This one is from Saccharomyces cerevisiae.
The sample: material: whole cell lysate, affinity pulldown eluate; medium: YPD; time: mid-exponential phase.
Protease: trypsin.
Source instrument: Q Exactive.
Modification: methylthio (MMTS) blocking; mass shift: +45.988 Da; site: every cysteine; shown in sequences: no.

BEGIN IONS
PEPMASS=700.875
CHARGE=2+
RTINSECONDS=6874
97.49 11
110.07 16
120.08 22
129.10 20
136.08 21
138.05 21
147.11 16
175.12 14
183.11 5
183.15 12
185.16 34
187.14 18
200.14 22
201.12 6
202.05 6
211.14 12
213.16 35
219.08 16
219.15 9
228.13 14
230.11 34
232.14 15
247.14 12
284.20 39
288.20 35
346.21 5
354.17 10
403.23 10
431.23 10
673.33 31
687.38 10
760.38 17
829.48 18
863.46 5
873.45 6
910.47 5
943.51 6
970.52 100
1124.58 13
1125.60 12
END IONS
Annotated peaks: y(1) = 175.12, y(2) = 288.20, y(3) = 403.23, y(6) = 760.38, y(8) = 970.52, b(2) = 213.16, b(3) = 284.20, b(4) = 431.23, a(2) = 185.16, int(PL-CO) = 183.15, int(PL) = 211.14, int(AM[Oxidation]) = 219.08
Leading candidate: VLAM[Oxidation]PLLEDDLR - firm, 99%
Mods: oxidation on M4
Intensity explained: 46%
Cleavages seen: 7 of 11
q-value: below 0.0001
Order taken from the database: V1-L2, P5-L6, L7-D9